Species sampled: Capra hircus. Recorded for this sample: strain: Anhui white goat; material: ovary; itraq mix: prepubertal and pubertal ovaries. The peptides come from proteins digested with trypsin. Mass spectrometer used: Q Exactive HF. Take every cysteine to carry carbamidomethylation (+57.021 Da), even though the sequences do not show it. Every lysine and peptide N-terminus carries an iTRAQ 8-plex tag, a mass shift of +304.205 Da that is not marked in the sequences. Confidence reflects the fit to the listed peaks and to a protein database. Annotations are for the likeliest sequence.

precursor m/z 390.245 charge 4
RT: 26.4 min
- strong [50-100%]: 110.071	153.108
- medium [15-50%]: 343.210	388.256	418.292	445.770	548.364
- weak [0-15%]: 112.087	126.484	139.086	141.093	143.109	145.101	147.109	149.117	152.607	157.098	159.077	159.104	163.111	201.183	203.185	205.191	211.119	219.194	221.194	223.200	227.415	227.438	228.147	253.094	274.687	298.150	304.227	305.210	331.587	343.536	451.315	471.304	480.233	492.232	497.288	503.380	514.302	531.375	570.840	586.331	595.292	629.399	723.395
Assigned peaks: y1 +K 451.315, y2 +P 548.364, y2^2+ 274.687, y4^2+ +AR 388.256, y5^2+ +D 445.770, y6^2+ +H 514.302, y7^2+ +L 570.840, b1 +L 418.292, b2 +L 531.375, b6-NH3^2+ 497.288, a2 503.380, Imm-H 110.071, Imm-R-NH3 112.087, tag ion 305.210
First choice: LLHDARPK
Match confidence: 99%
PTMs: only the fixed ones
Formula: C56[13C]14H120N20[15N]2O17
Calculated mass: 1556.9612 Da
Matched intensity: 47%
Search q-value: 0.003
Observed mass: 1556.951 Da
Stretches of unproven order: A5-R6